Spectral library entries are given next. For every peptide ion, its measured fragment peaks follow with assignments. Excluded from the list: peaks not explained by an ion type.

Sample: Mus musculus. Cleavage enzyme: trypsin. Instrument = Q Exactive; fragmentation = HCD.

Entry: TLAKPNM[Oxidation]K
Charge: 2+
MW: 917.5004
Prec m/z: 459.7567
mz,rel. int.,ion
70.066,4,imm P
74.060,8,a1
84.081,14,imm K-17
86.097,11,imm L/I
129.102,37,y1-18
130.086,3,y1-17
147.112,5,y1
187.144,100,a2
200.139,13,internal AK
212.102,2,internal PN
215.138,23,b2
286.176,2,b3
294.147,4,y2
359.137,3,internal PNM[Oxidation]
409.233,3,y7^2
427.758,4,prec-64^2
441.245,21,y4-64
487.231,3,y4-18
488.215,2,y4-17
505.243,30,y4
569.340,4,y5-64
633.336,4,y5
640.376,16,y6-64
704.374,16,y6
Conf.: 99%